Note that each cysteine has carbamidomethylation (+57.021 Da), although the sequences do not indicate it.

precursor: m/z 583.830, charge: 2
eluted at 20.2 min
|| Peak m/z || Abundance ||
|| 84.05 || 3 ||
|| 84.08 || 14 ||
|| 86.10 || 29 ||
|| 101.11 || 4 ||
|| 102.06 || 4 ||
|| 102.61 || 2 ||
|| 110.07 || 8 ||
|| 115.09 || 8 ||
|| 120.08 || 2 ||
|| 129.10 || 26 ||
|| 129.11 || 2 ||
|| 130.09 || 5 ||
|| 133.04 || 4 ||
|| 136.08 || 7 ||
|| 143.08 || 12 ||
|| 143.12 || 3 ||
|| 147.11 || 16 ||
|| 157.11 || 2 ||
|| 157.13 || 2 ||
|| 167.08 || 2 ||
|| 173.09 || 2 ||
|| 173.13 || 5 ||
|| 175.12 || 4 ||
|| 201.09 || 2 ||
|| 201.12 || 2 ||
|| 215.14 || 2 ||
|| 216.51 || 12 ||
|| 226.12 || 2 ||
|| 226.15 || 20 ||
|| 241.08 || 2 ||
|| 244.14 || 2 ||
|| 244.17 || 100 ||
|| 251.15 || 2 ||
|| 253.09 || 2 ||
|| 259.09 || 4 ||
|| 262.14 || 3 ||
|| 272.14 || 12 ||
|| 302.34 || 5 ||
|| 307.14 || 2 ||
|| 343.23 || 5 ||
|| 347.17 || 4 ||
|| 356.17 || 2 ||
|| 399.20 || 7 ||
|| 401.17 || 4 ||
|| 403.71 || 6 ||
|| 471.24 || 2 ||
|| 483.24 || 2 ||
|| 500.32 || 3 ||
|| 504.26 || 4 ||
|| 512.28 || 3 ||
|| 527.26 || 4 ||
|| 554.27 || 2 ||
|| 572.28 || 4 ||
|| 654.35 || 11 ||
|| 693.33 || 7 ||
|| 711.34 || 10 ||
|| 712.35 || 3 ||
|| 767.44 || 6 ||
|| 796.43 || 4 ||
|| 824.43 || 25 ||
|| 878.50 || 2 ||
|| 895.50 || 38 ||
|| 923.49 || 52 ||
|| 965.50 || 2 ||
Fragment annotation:
84.08 K-NH3 immonium
86.10 L/I immonium
101.11 K immonium
129.10 y1-H2O
129.11 a1
130.09 y1-NH3
147.11 y1
173.13 int SL-CO
201.12 int SL
226.15 y2-H2O
244.14 a2
244.17 y2
272.14 b2
343.23 y3
347.17 b7-H2O 2+
356.17 b7 2+
403.71 b8-H2O 2+
527.26 b5
693.33 b7-H2O
711.34 b7
796.43 a8
824.43 b8
878.50 y9-NH3
895.50 a9
923.49 b9
Best hit: RDPASPSLVPK
Conf.: very strong
Modified residues: none
Calculated mass: 1165.6455 Da
Explained intensity: 72%
From protein: Pyruvate dehydrogenase (Ferredoxin/flavodoxin-dependent) (QR46_1014, A0A132NY12)
Position in protein: 408-418
Taxon: Giardia duodenalis

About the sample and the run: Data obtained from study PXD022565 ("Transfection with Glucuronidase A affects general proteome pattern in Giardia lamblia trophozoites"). The sample was sourced from Giardia duodenalis assemblage B. Sample details: strain: WBC6; material: trophozoites; genotype: wild type (untransfected); medium: modified TYI-S-33. Digestion enzyme: trypsin. Instrument: Q Exactive HF; fragmentation: HCD.